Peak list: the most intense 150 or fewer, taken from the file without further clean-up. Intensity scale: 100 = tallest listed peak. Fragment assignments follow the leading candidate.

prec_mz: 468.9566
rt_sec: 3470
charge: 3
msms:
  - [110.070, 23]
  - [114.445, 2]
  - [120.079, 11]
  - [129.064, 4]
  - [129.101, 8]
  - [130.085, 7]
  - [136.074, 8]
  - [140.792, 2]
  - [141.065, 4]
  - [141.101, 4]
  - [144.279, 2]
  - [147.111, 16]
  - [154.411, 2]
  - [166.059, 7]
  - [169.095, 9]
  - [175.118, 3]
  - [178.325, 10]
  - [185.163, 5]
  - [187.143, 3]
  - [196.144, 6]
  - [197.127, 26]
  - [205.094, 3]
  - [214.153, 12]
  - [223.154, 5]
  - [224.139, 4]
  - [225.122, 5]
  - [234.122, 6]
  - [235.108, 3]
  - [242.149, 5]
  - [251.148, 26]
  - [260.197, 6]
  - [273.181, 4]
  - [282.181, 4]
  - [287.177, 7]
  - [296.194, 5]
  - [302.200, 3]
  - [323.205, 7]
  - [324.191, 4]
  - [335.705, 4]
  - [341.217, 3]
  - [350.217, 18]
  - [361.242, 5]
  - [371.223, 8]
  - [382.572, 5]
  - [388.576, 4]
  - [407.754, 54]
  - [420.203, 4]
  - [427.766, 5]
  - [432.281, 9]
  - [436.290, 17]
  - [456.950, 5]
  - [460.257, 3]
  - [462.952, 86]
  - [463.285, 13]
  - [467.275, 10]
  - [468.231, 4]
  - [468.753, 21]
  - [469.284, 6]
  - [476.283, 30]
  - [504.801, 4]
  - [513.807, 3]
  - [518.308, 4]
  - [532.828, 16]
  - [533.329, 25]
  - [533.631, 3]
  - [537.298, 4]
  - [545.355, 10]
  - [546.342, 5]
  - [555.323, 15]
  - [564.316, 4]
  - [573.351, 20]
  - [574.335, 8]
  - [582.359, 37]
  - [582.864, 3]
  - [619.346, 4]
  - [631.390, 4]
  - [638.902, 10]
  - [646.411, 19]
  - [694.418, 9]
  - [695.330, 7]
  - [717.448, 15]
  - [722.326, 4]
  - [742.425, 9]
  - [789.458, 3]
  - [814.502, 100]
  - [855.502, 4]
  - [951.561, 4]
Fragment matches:
| m/z | ion |
|---|---|
| 110.07 | imm. H |
| 129.10 | y1-H2O |
| 130.09 | y1-NH3 |
| 141.10 | internal PA-CO |
| 147.11 | y1 |
| 169.10 | internal PA |
| 214.15 | a2 |
| 223.15 | internal LH-CO |
| 224.14 | b2-H2O |
| 225.12 | b2-NH3 |
| 242.15 | b2 |
| 251.15 | internal LH |
| 260.20 | y2 |
| 282.18 | internal PAI |
| 287.18 | b5-H2O^2 |
| 323.21 | b3-H2O |
| 324.19 | b3-NH3 |
| 335.71 | b6-H2O^2 |
| 341.22 | b3 |
| 350.22 | internal VLH |
| 361.24 | y3 |
| 371.22 | b7-H2O^2 |
| 388.58 | y11^3 |
| 407.75 | y8^2 |
| 427.77 | b8-H2O^2 |
| 432.28 | y4 |
| 436.29 | b4-H2O |
| 462.95 | precursor-H2O^3 |
| 463.29 | precursor-H2O^3 13C |
| 467.28 | y9-H2O^2 |
| 476.28 | y9^2 |
| 513.81 | b10-H2O^2 |
| 532.83 | y10^2 |
| 533.33 | y5 |
| 573.35 | b5-H2O |
| 574.34 | b5-NH3 |
| 582.36 | y11^2 |
| 582.86 | y11^2 13C |
| 638.90 | y12^2 |
| 646.41 | y6 |
| 717.45 | y7 |
| 742.43 | b7-NH3 |
| 814.50 | y8 |
| 855.50 | b8-NH3 |
| 951.56 | y9 |
Putative peptide: QLVLHPAITATLK
Confidence in the match: confident
Next best: none close
Modified residues: none
Chemical formula: C65H113N17O17
Bond coverage: 12 of 12
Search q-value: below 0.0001
Precursor neutral mass: 1403.848 Da
Order not shown by the fragments: none

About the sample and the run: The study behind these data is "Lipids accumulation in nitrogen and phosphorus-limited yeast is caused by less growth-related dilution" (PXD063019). Organisms in this study: Yarrowia lipolytica and Rhodotorula toruloides. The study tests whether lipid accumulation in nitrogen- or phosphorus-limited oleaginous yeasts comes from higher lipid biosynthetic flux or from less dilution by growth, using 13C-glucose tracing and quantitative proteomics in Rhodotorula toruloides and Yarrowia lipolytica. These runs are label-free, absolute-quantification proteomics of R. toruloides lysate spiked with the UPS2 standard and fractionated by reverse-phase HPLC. Sample details: strain: IFO0880; material: cells; method: label-free data-dependent acquisition, Orbitrap Fusion Lumos. For digestion, trypsin was used. How were the ions fragmented? By HCD.